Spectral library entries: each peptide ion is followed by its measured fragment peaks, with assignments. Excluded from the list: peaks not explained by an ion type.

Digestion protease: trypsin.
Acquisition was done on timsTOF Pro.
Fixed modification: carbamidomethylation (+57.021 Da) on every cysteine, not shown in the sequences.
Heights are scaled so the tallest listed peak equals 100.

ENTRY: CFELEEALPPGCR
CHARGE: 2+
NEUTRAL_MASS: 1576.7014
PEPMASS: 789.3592
|| ProductMz || Height || label ||
|| 243.134 || 7 || internal EL ||
|| 372.177 || 5 || internal ELE ||
|| 419.140 || 4 || b3-18 ||
|| 437.149 || 37 || b3 ||
|| 489.224 || 8 || y4 ||
|| 550.234 || 10 || b4 ||
|| 586.276 || 100 || y5 ||
|| 699.361 || 15 || y6 ||
|| 770.403 || 40 || y7 ||
|| 808.322 || 10 || b6 ||
|| 879.362 || 20 || b7 ||
|| 992.445 || 8 || b8 ||
|| 1028.477 || 15 || y9 ||
|| 1141.572 || 18 || y10 ||
Estimated confidence: high

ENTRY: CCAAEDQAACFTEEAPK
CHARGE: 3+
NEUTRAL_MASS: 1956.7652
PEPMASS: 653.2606
|| ProductMz || Height || label ||
|| 231.097 || 9 || internal TE ||
|| 244.166 || 19 || y2 ||
|| 271.140 || 9 || internal QAA ||
|| 321.071 || 11 || b2 ||
|| 330.129 || 14 || internal EEA ||
|| 392.107 || 59 || b3 ||
|| 444.244 || 12 || y4 ||
|| 463.146 || 64 || b4 ||
|| 491.217 || 10 || y8^2 ||
|| 555.277 || 14 || y5-18 ||
|| 574.168 || 27 || b5-18 ||
|| 592.182 || 47 || b5 ||
|| 674.339 || 51 || y6 ||
|| 689.194 || 12 || b6-18 ||
|| 707.210 || 73 || b6 ||
|| 821.403 || 70 || y7 ||
|| 835.268 || 25 || b7 ||
|| 889.277 || 9 || b8-17 ||
|| 977.350 || 11 || b9 ||
|| 981.430 || 100 || y8 ||
|| 1052.468 || 78 || y9 ||
Estimated confidence: high

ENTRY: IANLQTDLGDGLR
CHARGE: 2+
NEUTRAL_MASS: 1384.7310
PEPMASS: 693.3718
|| ProductMz || Height || label ||
|| 299.172 || 23 || b3 ||
|| 345.222 || 15 || y3 ||
|| 384.262 || 15 || a4 ||
|| 412.258 || 9 || b4 ||
|| 460.248 || 17 || y4 ||
|| 479.241 || 7 || y9-17^2 ||
|| 517.269 || 9 || y5 ||
|| 613.325 || 9 || y6-17 ||
|| 623.349 || 11 || b6-18 ||
|| 630.359 || 20 || y6 ||
|| 684.369 || 9 || precursor-18^2 ||
|| 684.861 || 11 || precursor-17^2 ||
|| 739.356 || 11 || b7-17 ||
|| 745.381 || 34 || y7 ||
|| 756.376 || 12 || b7 ||
|| 828.423 || 10 || y8-18 ||
|| 829.412 || 14 || y8-17 ||
|| 846.427 || 100 || y8 ||
|| 974.486 || 88 || y9 ||
|| 1070.561 || 9 || y10-17 ||
|| 1087.568 || 41 || y10 ||
|| 1201.626 || 10 || y11 ||
|| 1202.619 || 14 || y11 iso1 ||
Estimated confidence: high

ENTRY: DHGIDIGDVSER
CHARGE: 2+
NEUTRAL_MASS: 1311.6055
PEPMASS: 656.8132
|| ProductMz || Height || label ||
|| 253.096 || 8 || b2 ||
|| 310.112 || 42 || b3 ||
|| 391.199 || 9 || y3 ||
|| 490.260 || 7 || y4 ||
|| 538.232 || 23 || b5 ||
|| 647.799 || 24 || precursor-18^2 ||
|| 648.308 || 27 || precursor-17^2 ||
|| 662.315 || 50 || y6 ||
|| 775.397 || 45 || y7 ||
|| 890.423 || 100 || y8 ||
|| 904.407 || 11 || b9-18 ||
|| 1003.510 || 12 || y9 ||
|| 1060.527 || 63 || y10 ||
|| 1197.583 || 50 || y11 ||
|| 1312.614 || 91 || precursor ||
Estimated confidence: high

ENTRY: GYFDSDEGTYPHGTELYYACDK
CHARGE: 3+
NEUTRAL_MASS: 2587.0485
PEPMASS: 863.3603
|| ProductMz || Height || label ||
|| 422.164 || 1 || y3 ||
|| 426.166 || 2 || internal YFD ||
|| 465.159 || 3 || internal FDSD ||
|| 483.186 || 4 || b4 ||
|| 493.207 || 3 || y4 ||
|| 542.222 || 3 || a5 ||
|| 570.217 || 4 || b5 ||
|| 639.245 || 1 || y5-17 ||
|| 656.265 || 4 || y5 ||
|| 667.241 || 1 || b6-18 ||
|| 678.797 || 2 || y11^2 ||
|| 685.251 || 3 || b6 ||
|| 718.327 || 1 || y12-18^2 ||
|| 814.289 || 3 || b7 ||
|| 914.412 || 2 || y7-18 ||
|| 954.347 || 2 || b9-18 ||
|| 972.351 || 2 || b9 ||
|| 1101.956 || 5 || y19-18^2 ||
|| 1117.405 || 2 || b10-18 ||
|| 1219.521 || 1 || y10 ||
|| 1435.625 || 3 || y12-18 ||
|| 1453.645 || 2 || y12 ||
|| 1616.708 || 15 || y13 ||
|| 1717.742 || 4 || y14 ||
|| 1774.771 || 21 || y15 ||
|| 1886.800 || 2 || y16-17 ||
|| 1903.811 || 12 || y16 ||
|| 2018.844 || 19 || y17 ||
|| 2105.872 || 49 || y18 ||
|| 2202.888 || 9 || y19-18 ||
|| 2220.900 || 79 || y19 ||
|| 2349.966 || 18 || y20-18 ||
|| 2367.964 || 100 || y20 ||
Estimated confidence: high

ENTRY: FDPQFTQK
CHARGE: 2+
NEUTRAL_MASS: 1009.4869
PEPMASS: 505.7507
|| ProductMz || Height || label ||
|| 258.145 || 5 || y2-17 ||
|| 332.161 || 11 || a3 ||
|| 360.158 || 5 || b3 ||
|| 373.190 || 31 || internal PQF ||
|| 376.220 || 15 || y3 ||
|| 474.232 || 8 || internal PQFT ||
|| 523.287 || 71 || y4 ||
|| 602.291 || 4 || internal PQFTQ ||
|| 634.323 || 54 || y5-17 ||
|| 651.348 || 25 || y5 ||
|| 748.397 || 100 || y6 ||
|| 863.427 || 13 || y7 ||
Estimated confidence: high